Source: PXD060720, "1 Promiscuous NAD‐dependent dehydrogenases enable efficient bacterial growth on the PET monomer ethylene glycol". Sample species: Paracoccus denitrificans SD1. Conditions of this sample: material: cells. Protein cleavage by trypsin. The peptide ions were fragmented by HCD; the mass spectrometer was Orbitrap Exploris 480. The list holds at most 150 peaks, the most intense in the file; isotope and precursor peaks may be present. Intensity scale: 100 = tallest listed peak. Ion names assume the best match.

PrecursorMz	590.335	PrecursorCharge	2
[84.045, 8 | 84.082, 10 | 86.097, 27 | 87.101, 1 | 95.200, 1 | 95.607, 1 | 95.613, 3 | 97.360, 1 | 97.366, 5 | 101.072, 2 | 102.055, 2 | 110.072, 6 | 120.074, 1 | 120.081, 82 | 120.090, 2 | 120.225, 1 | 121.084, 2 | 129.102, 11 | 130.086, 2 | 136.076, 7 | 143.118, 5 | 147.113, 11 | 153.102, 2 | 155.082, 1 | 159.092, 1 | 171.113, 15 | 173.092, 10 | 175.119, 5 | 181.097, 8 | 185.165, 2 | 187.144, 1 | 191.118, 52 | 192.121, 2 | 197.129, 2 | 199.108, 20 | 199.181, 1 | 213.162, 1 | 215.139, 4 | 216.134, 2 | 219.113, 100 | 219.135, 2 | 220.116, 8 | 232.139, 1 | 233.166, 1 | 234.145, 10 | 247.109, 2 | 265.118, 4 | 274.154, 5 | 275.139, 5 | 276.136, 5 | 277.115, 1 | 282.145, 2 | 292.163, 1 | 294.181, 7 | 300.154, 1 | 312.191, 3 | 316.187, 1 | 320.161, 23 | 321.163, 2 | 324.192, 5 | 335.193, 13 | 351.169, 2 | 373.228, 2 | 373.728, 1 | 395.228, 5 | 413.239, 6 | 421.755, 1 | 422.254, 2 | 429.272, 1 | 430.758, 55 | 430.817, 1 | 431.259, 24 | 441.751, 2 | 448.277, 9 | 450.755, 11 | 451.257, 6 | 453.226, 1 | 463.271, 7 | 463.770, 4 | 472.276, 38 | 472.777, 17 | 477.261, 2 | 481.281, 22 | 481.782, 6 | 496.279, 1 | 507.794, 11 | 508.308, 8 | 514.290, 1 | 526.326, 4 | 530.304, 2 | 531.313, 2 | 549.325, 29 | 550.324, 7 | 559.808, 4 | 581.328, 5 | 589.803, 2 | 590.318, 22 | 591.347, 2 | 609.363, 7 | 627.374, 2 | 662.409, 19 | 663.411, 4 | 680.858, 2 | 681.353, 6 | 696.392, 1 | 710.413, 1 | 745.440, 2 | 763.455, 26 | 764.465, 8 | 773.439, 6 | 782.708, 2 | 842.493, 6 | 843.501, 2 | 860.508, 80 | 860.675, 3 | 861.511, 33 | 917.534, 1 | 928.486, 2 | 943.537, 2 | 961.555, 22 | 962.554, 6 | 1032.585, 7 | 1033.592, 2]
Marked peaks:
- K-NH3 immonium, 84.082
- L/I immonium, 86.097
- L/I immonium 13C, 87.101
- F immonium, 120.081
- F immonium 13C, 121.084
- y(1)-H2O, 129.102
- y(1)-NH3, 130.086
- y(1), 147.113
- int(AT-H2O), 155.082
- int(TP-CO), 171.113
- int(AT), 173.092
- int(TP-H2O), 181.097
- int(TI-CO), 187.144
- a(2), 191.118
- a(2) 13C, 192.121
- int(TI-H2O), 197.129
- int(TP), 199.108
- int(TI), 215.139
- y(2)-H2O, 216.134
- b(2), 219.113
- b(2) 13C, 220.116
- y(2), 234.145
- int(TPT-H2O), 282.145
- a(3), 292.163
- int(PTI-H2O), 294.181
- int(TPT), 300.154
- int(PTI), 312.191
- int(TIT), 316.187
- b(3), 320.161
- b(3) 13C, 321.163
- y(3), 335.193
- y(7)-H2O 2+, 373.228
- y(7)-H2O 2+ 13C, 373.728
- int(TPTI), 413.239
- y(8)-H2O 2+, 421.755
- int(TITL), 429.272
- y(8) 2+, 430.758
- y(8) 2+ 13C, 431.259
- y(4), 448.277
- y(9)-H2O 2+, 472.276
- y(9)-H2O 2+ 13C, 472.777
- y(9) 2+, 481.281
- y(9) 2+ 13C, 481.782
- y(10)-H2O 2+, 507.794
- int(PTITL), 526.326
- y(5), 549.325
- y(5) 13C, 550.324
- parent-H2O 2+, 581.328
- int(PTITLT), 627.374
- y(6), 662.409
- y(6) 13C, 663.411
- y(7)-H2O, 745.440
- y(7), 763.455
- y(7) 13C, 764.465
- y(8)-H2O, 842.493
- y(8)-H2O 13C, 843.501
- y(8), 860.508
- y(8) 13C, 861.511
- y(9)-H2O, 943.537
- y(9), 961.555
- y(9) 13C, 962.554
- y(10), 1032.585
- y(10) 13C, 1033.592
Best match: FATPTITLTSK
Confidence: 0.99
Bonds covered: 10 of 10
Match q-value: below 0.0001
Taxon: Paracoccus denitrificans
Stretches of unproven order: none